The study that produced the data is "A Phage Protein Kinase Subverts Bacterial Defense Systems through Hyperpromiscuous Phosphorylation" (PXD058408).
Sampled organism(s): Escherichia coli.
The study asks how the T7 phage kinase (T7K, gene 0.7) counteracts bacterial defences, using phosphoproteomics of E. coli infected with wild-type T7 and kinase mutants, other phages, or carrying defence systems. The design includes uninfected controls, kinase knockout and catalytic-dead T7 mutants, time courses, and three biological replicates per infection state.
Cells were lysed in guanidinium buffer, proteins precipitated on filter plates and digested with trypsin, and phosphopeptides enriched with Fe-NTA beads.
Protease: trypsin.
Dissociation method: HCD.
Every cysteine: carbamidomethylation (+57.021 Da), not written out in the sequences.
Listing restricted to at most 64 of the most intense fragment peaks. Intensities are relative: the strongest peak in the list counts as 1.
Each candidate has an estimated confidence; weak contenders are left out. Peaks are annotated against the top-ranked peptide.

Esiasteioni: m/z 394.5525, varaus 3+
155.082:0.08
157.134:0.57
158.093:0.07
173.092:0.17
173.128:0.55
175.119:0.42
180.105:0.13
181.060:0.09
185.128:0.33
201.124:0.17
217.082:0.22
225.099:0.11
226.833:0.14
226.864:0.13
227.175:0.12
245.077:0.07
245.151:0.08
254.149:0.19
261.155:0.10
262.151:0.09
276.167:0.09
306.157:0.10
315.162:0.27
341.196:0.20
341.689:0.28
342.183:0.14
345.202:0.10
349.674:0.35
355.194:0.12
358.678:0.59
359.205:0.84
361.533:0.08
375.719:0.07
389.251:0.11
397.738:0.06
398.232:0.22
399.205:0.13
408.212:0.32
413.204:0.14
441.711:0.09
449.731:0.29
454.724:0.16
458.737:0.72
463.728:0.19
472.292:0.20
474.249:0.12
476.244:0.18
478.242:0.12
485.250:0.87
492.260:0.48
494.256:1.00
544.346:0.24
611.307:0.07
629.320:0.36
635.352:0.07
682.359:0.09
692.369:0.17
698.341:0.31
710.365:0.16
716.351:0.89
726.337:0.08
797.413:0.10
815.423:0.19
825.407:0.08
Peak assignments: 175.119 = y1+ | 262.151 = y2+ | 359.205 = y3+ | 180.105 = y3++ | 472.292 = y4+ | 635.352 = y5+ | 692.369 = y6+ | 710.365 = b6+ | 158.093 = y1-NH3+ | 341.196 = y3-H2O+ | 342.183 = y3-NH3+
Call: [Gln->pyro-Glu]-QKLHGYLPSR - very high
PTMs: cyclisation to pyroglutamate on the N-terminus
Elemental formula: C54H84N16O14
Theoretical neutral mass: 1180.6353 Da
Share of listed intensity explained: 16%
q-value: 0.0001
Source protein: Pyruvate dehydrogenase E1 component (aceE, P0AFG9)
Residues: 457-466
Measured neutral mass: 1180.636 Da
Order taken from the database: Q1-H4